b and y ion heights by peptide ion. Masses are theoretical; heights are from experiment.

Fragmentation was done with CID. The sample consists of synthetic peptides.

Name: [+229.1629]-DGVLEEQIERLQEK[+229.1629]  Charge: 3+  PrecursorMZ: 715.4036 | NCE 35
345.197 310 b1
373.734 20 y4 2+
376.276 480 y1
402.219 110 b2
451.785 450 y5 2+
501.287 370 b3
505.318 200 y2
516.306 10 y6 2+
572.848 90 y7 2+
614.371 430 b4
633.377 390 y3
636.877 899 y8 2+
699.875 390 b10 2+
701.399 999 y9 2+
743.414 519 b5
746.461 430 y4
756.417 110 b11 2+
765.920 180 y10 2+
820.446 90 b12 2+
822.462 400 y11 2+
872.456 669 b6
884.968 699 b13 2+
900.507 999 y13 2+
902.562 160 y5
1000.515 200 b7
1031.605 50 y6
1113.599 90 b8
1144.689 40 y7
1242.641 180 b9
1643.917 30 y11

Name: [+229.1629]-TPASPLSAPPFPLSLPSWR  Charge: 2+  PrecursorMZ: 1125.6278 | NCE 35
331.218 40 b1
499.308 40 b3
545.283 100 y4
551.806 10 y9 2+
586.340 140 b4
648.859 70 y11 2+
658.367 20 y5
745.399 40 y6
796.477 70 b6
883.509 180 b7
954.546 320 b8
955.536 260 y8
960.523 50 y18 2+
1051.599 20 b9
1102.604 20 y9
1199.657 80 y10
1295.720 50 b11
1296.710 999 y11
1367.747 120 y12
1454.779 110 y13
1505.857 10 b13
1567.863 20 y14
1592.889 10 b14
1664.916 230 y15
1705.973 40 b15
1751.948 40 y16
1920.038 210 y18

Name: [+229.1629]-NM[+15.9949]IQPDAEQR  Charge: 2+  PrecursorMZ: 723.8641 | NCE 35
303.178 333 y2
503.257 999 y4
715.337 250 y6
732.391 166 b4
944.471 583 b6
1144.551 250 b8

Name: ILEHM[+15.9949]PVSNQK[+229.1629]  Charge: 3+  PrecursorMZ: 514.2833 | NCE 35
227.175 452 b2
247.142 14 b4 2+
252.671 110 y2 2+
309.692 150 y3 2+
320.660 41 b5 2+
353.208 479 y4 2+
356.218 55 b3
369.186 41 b6 2+
376.276 999 y1
402.742 27 y5 2+
418.720 602 b7 2+
451.269 219 y6 2+
462.236 233 b8 2+
493.277 534 b4
504.334 588 y2
519.258 27 b9 2+
524.787 41 y7 2+
583.287 725 b10 2+
593.316 178 y8 2+
618.377 246 y3
640.312 410 b5
657.837 561 y9 2+
705.409 821 y4
714.379 150 y10 2+
737.365 55 b6
836.433 479 b7
923.466 137 b8
1037.508 41 b9

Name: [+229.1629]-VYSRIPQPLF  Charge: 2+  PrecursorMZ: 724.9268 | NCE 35
279.170 30 y2
329.239 170 b1
376.223 270 y3
424.763 10 b5 2+
473.290 40 b6 2+
492.302 70 b2
504.282 10 y4
537.319 470 b7 2+
560.811 30 y9 2+
579.334 40 b3
585.845 300 b8 2+
601.334 110 y5
642.387 999 b9 2+
714.419 30 y6
735.435 180 b4
848.519 170 b5
870.520 30 y7
945.572 20 b6
957.552 120 y8
1073.630 340 b7
1120.615 470 y9
1283.767 10 b9

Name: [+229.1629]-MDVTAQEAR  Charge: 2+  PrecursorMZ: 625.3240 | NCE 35
175.119 10 y1
246.156 210 y2
361.211 130 b1
375.199 40 y3
476.238 999 b2
503.257 60 y4
574.294 90 y5
575.306 240 b3
675.342 200 y6
676.354 340 b4
747.391 260 b5
774.410 859 y7
875.449 240 b6
889.437 290 y8
1004.492 410 b7
1075.529 210 b8

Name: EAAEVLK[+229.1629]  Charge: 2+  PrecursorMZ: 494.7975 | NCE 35
201.087 120 b2
272.124 50 b3
359.239 20 y4 2+
376.276 999 y1
394.758 100 y5 2+
401.167 200 b4
430.276 20 y6 2+
489.360 889 y2
500.235 100 b5
588.428 500 y3
613.319 350 b6
717.471 130 y4
788.508 50 y5

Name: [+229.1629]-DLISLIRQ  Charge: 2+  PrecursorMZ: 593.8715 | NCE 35
303.178 20 y2
345.197 250 b1
416.262 30 y3
458.281 160 b2
520.837 999 b7 2+
571.365 539 b3
616.378 160 y5
658.397 120 b4
729.462 120 y6
771.481 260 b5
842.546 250 y7
884.565 210 b6

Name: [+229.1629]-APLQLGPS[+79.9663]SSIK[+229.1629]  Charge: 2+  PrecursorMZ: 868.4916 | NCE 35
301.207 323 b1
376.276 970 y1
398.260 59 b2
464.241 88 y6 2+
489.360 264 y2
492.752 88 y7 2+
511.344 176 b3
549.294 59 y8 2+
576.392 294 y3
639.403 705 b4
663.424 823 y4
669.865 793 y10 2+
718.392 352 y11 2+
752.487 999 b5
809.508 676 b6
830.422 323 y5
906.561 29 b7
927.475 88 y6
984.496 441 y7
1073.559 59 b8
1097.581 235 y8
1160.591 59 b9
1225.639 29 y9
1247.623 29 b10
1338.723 323 y10
1360.708 176 b11
1435.776 382 y11

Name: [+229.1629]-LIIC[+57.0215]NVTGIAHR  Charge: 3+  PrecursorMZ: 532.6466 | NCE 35
175.119 40 y1
248.653 20 y4 2+
277.164 40 y5 2+
312.178 50 y2
327.688 150 y6 2+
343.254 30 b1
377.222 120 y7 2+
383.215 210 y3
434.243 20 y8 2+
456.338 190 b2
496.299 110 y4
514.259 130 y9 2+
553.320 490 y5
569.422 390 b3
570.801 130 y10 2+
627.343 40 y11 2+
654.368 999 y6
711.410 90 b11 2+
729.453 130 b4
753.437 60 y7
843.496 360 b5
867.480 40 y8
942.564 90 b6
1043.612 20 b7
1100.634 30 b8

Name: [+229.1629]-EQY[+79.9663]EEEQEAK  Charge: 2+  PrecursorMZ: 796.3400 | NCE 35
347.193 120 y3
359.213 160 b1
367.172 20 y6 2+
431.693 20 y7 2+
475.251 220 y4
487.271 180 b2
553.208 20 y8 2+
604.294 250 y5
617.237 60 y9 2+
730.301 559 b3
733.336 829 y6
859.344 759 b4
862.379 50 y7
988.386 849 b5
1105.409 70 y8
1117.429 999 b6
1233.467 30 y9
1245.487 440 b7
1374.530 799 b8
1445.567 260 b9

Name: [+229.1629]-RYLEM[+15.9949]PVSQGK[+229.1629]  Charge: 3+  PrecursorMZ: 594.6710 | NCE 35
396.234 285 b4 2+
422.758 71 y6 2+
433.297 357 y2
469.752 143 b5 2+
561.356 214 y3
567.813 999 b7 2+
611.329 143 b8 2+
648.388 571 y4
675.358 143 b9 2+
844.509 143 y6